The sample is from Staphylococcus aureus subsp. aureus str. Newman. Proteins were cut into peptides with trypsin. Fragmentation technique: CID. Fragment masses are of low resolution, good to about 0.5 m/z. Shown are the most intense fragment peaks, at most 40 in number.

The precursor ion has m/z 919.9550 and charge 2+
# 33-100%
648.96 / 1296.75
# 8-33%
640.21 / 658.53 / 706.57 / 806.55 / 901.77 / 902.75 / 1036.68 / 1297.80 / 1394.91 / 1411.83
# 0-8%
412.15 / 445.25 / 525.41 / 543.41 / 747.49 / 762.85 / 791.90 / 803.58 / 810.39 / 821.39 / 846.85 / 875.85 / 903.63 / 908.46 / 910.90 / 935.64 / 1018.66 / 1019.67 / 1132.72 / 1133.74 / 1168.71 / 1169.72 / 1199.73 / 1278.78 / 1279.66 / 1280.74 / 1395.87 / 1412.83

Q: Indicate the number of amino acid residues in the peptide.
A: Residue count: 17.

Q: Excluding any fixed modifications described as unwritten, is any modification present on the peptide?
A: None.

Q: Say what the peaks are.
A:
445.25 → y4
658.53 → y6
935.64 → y8
1036.68 → y9
1199.73 → y10
1296.75 → y11
648.96 → y11^2+
1411.83 → y12
706.57 → y12^2+
806.55 → y14^2+
543.41 → b6
1394.91 → b13
1019.67 → y9-17
1278.78 → y11-18
1279.66 → y11-17
640.21 → y11-18^2+
525.41 → b6-18
1280.74 → y11-17 iso1
1297.80 → y11 iso1
1395.87 → b13 iso1
1412.83 → y12 iso1

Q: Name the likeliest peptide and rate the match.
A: GGISIDPYTNYGRPNSK
Certainty: 0.99

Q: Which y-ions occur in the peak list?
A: y4, y6, y8, y9, y10, y11, y12 and y14.

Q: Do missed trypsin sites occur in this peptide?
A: No missed cleavages.

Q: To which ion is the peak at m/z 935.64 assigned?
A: m/z 935.64 is y8: the last 8 residues (NYGRPNSK), charge 1+.